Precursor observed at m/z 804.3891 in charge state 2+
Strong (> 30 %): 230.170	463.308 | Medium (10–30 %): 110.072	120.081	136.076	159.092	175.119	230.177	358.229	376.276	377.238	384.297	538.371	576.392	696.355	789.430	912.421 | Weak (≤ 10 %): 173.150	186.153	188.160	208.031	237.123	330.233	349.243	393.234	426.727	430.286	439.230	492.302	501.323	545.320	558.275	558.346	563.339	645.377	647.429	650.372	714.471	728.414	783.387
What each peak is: y1 175.119, y3 439.230, y7 912.421, b1 377.238, b4 696.355, b5 783.387, a1 349.243, immonium F 120.081, immonium Y 136.076, immonium W 159.092, cleaved tag 230.170
Suggested sequence: [TMT6plex]-FFGN[Deamidated]SWAETYR - almost certain, 98%
Modified residues: a TMT 6/10/11-plex tag on the N-terminus and deamidation on N4; Formula: C73[13C]4H103N16[15N]O21; Cleavages seen: 5 of 10; Species: Homo sapiens; Order taken from the database: F2-N4, W6-E8, T9-Y10

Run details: The sample originates from Homo sapiens. The sample: run type: fraction series; material: cells; fraction: 7. The digesting enzyme was trypsin. The instrument was Q Exactive HF, and the fragmentation method was HCD.